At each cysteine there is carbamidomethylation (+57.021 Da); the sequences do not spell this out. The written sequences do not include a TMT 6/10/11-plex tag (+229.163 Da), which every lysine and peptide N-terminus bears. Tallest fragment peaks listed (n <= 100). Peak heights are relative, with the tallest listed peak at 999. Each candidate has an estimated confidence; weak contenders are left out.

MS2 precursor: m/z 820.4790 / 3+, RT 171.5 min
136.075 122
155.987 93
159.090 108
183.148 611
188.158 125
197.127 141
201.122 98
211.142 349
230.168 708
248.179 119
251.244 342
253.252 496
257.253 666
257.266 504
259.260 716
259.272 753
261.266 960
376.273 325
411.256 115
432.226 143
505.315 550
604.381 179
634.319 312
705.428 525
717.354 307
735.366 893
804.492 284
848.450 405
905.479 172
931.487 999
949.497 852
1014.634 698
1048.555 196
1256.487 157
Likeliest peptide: SDTTTLTVIGNIPIVTVEK (prob. 99%)
Formula: C104[13C]8H193N23[15N]2O35; Calculated mass: 2458.4300 Da; Observed mass: 2458.415 Da; Order taken from the database: S1-D2, I9-I12, P13-I14
Explained peaks: [(931.487, "b7-H2O"), (735.366, "b5"), (949.497, "b7"), (230.168, "whole tag"), (1014.634, "y7"), (183.148, "internal IP-CO"), (505.315, "y2"), (705.428, "y4"), (848.450, "b6"), (211.142, "internal IP"), (376.273, "y1"), (634.319, "b4"), (717.354, "b5-H2O"), (804.492, "y5"), (1048.555, "b8"), (604.381, "y3"), (432.226, "b2"), (411.256, "internal PIVT"), (201.122, "internal TV")]

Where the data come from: The biological source of the sample is Mytilus galloprovincialis. Recorded for this sample: material: oocytes; multiplexed conditions: seawater control, DMSO 1.5 M, ethylene glycol 1.5 M, each cryoprotectant with flash freezing or monitored slow freezing; fraction: 7. Enzyme used for proteolysis: trypsin. Source instrument: LTQ Orbitrap Elite.